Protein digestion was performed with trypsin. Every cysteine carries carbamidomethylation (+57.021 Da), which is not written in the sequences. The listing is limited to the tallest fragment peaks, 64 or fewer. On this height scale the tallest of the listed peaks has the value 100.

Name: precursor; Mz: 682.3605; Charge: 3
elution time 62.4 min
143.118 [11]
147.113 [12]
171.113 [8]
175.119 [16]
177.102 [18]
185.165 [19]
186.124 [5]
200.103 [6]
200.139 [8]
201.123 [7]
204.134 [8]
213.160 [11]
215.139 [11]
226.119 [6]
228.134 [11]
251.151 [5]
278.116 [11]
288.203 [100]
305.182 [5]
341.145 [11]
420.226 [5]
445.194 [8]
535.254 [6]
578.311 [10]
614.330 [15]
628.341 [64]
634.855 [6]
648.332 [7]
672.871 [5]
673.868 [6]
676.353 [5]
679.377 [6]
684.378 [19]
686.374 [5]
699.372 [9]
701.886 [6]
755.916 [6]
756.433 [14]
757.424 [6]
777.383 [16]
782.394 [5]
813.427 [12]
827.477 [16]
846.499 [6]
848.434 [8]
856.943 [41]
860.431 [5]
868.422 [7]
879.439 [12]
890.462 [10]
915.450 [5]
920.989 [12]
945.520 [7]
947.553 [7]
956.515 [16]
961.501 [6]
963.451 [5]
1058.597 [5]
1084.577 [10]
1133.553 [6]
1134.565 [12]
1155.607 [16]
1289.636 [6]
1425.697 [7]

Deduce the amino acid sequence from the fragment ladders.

The precursor at m/z 682.3605, charge 3+, has a neutral mass of 2044.060 Da.

Beginning at water plus a proton (19.018), read the y ions from the C-terminus:
y1 175.119: +156.101 = R
y2 288.203: +113.084 = L/I
y 628.341: +340.138 = an unassigned stretch
y 756.433: +128.092 = K
y 827.477: +71.044 = A
y 956.515: +129.038 = E
y 1084.577: +128.062 = Q
y 1155.607: +71.030 = A
Taking the last y ion from MH+ leaves 889.46 = an unassigned stretch

b ladder, read from the N-terminal end, beginning with a proton (1.007):
b 420.226: +419.219 = an unassigned stretch
b 535.254: +115.028 = D
b 648.332: +113.078 = L/I
b 777.383: +129.051 = E
b 890.462: +113.079 = L/I
b 961.501: +71.039 = A
b 1289.636: +328.135 = an unassigned stretch

These singly charged ions give only part of the sequence: [419.219]DLELAQEAK[340.138]LR. Any L could be I.

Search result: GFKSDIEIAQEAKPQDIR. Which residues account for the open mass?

- GFKS: calculated 419.217, observed 419.219
- PQD: calculated 340.138, observed 340.138
Total: 2044.059 Da calculated, 2044.060 Da from the precursor.

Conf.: 99%
Interpreted peaks: {"175.119": "y1", "288.203": "y2", "628.341": "y5", "756.433": "y6", "827.477": "y7", "956.515": "y8", "1084.577": "y9", "1155.607": "y10", "578.311": "y10 2+", "634.855": "y11 2+", "699.372": "y12 2+", "755.916": "y13 2+", "813.427": "y14 2+", "856.943": "y15 2+", "920.989": "y16 2+", "614.330": "y16 3+", "420.226": "b4", "535.254": "b5", "648.332": "b6", "777.383": "b7", "890.462": "b8", "961.501": "b9", "1289.636": "b12", "879.439": "b16 2+", "848.434": "y15-NH3 2+", "177.102": "a2", "676.353": "precursor-H2O 3+", "200.103": "internal AQ", "200.139": "internal AK", "226.119": "internal PQ", "341.145": "internal PQD", "445.194": "internal SDIE"}